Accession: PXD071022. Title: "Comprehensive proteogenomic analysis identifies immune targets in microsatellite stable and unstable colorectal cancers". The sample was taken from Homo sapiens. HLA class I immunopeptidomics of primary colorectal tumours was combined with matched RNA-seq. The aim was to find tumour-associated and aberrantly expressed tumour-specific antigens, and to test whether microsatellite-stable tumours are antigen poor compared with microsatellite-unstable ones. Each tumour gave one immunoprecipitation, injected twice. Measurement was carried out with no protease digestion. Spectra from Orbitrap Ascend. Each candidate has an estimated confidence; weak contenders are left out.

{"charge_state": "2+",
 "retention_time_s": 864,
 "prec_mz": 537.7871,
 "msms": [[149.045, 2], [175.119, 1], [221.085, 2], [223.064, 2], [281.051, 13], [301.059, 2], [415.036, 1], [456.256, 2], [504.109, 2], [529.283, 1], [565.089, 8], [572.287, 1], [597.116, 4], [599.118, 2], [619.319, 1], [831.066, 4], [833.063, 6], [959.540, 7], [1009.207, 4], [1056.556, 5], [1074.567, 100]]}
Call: DAIRSGTGAAR (0.90)
Calculated mass: 1073.5578 Da; Matched intensity: 66%; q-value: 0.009; Species: Homo sapiens; Observed mass: 1073.560 Da
Peak identities:
| m/z | ion |
|---|---|
| 175.119 | y1 |
| 456.256 | b4 |
| 529.283 | prec-NH3 2+ |
| 619.319 | y7 |
| 959.540 | y10 |
| 1074.567 | prec |